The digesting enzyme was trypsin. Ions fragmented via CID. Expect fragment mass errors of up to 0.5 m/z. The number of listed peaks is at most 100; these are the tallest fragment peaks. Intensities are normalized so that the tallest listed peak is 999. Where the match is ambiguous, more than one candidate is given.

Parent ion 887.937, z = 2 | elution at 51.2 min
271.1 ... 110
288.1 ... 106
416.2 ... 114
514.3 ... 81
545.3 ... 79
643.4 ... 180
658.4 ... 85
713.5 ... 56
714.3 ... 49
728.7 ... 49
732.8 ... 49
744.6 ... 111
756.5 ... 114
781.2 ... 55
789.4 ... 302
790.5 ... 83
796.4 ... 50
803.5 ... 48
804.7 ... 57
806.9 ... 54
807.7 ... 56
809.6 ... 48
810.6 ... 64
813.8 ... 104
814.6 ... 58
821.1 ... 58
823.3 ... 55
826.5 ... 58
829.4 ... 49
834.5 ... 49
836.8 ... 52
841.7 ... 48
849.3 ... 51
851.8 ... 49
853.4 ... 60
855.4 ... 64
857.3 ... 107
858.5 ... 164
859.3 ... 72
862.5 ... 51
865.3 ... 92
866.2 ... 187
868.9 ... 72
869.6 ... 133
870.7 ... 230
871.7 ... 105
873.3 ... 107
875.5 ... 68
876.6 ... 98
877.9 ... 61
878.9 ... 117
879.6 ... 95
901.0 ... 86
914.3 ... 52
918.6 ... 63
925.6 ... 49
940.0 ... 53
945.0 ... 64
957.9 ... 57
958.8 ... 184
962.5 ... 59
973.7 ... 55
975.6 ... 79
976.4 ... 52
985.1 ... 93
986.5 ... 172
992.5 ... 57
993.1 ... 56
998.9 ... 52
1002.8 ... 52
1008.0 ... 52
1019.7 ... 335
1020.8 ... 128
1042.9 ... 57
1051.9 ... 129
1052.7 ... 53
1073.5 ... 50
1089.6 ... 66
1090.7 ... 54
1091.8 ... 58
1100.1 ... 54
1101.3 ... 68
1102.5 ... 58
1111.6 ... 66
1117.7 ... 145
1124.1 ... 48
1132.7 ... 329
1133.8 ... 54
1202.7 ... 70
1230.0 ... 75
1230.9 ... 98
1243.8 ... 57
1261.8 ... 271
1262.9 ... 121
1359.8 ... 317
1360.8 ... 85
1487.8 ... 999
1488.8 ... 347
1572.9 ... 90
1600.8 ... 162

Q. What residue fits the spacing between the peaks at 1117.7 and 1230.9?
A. It works out to 113.2, which fits leucine or isoleucine (L/I) (residue mass 113.1).

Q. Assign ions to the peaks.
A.
416.2: y3
545.3: y4
658.4: y5
789.4: y6
918.6: y7
1019.7: y8
1132.7: y9
1261.8: y10
1487.8: y12
514.3: b4
643.4: b5
756.5: b6
986.5: b8
1117.7: b9
1230.9: b10
1359.8: b11
1600.8: b13
1243.8: y10-H2O
271.1: b2-NH3
1089.6: a9
1202.7: a10
1572.9: a13
288.1: b2 or y2
744.6: y12++ or b12++
878.9: precursor-H2O++
790.5: y6 isotope
1020.8: y8 isotope
1133.8: y9 isotope
1262.9: y10 isotope
1360.8: b11 isotope
1488.8: y12 isotope

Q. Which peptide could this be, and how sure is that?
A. MRPEEITEMIEQLR
Estimated probability: 99%

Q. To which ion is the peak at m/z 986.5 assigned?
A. The signal at m/z 986.5 is annotated b8: the first 8 residues (MRPEEITE), charge 1+.

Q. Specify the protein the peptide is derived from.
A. Uncharacterized protein YkzS (ykzS, C0H405), residues 1 to 14.